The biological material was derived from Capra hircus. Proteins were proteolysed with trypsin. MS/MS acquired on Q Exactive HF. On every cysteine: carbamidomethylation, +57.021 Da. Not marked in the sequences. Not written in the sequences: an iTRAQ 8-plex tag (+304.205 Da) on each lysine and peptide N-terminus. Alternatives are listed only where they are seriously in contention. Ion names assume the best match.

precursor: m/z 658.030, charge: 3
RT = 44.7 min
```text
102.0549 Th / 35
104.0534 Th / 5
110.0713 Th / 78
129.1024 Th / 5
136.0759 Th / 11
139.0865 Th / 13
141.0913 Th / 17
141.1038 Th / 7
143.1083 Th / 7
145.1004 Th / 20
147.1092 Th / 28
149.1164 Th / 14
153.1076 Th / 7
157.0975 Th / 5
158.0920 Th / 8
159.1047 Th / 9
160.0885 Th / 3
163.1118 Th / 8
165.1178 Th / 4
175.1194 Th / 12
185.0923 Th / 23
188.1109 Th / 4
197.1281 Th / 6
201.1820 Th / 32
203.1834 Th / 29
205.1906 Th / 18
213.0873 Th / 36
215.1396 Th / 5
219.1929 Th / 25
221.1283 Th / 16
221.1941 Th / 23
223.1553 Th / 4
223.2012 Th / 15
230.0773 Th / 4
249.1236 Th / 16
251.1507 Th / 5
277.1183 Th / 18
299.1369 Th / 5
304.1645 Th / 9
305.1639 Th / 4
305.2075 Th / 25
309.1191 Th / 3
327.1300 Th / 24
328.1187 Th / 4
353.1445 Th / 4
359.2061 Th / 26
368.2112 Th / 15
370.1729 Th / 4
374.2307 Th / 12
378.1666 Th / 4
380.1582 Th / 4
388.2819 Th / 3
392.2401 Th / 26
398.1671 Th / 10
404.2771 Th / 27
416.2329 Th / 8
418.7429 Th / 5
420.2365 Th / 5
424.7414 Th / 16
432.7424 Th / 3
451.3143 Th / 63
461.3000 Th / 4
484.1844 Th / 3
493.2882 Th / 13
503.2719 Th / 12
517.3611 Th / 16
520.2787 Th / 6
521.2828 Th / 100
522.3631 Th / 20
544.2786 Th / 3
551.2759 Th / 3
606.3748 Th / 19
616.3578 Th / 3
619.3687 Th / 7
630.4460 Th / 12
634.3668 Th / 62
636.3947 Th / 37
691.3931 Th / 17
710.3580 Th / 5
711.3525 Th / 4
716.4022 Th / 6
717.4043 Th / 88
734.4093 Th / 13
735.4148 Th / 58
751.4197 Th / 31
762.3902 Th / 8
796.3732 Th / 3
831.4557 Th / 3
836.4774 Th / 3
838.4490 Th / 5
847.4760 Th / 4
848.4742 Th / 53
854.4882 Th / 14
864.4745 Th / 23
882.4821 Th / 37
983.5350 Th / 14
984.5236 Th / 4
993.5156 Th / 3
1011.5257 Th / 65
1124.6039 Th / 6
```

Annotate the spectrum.
451.3143,y(1)
636.3947,y(3)
751.4197,y(4)
848.4742,y(5)
424.7414,y(5)^2
392.2401,b(1)
521.2828,b(2)
634.3668,b(3)
735.4148,b(4)
882.4821,b(5)
1011.5257,b(6)
1124.6039,b(7)
619.3687,y(3)-NH3
831.4557,y(5)-NH3
503.2719,b(2)-H2O
616.3578,b(3)-H2O
717.4043,b(4)-H2O
864.4745,b(5)-H2O
993.5156,b(6)-H2O
493.2882,a(2)
606.3748,a(3)
854.4882,a(5)
983.5350,a(6)
185.0923,PD-CO internal
197.1281,IT-H2O internal
213.0873,PD internal
215.1396,IT internal
221.1283,TF-CO internal
230.0773,DN internal
249.1236,TF internal
277.1183,FE internal
327.1300,PDN internal
378.1666,TFE internal
398.1671,PDNA internal
102.0549,E immonium

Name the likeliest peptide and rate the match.
  SEITFELPDNAK | confident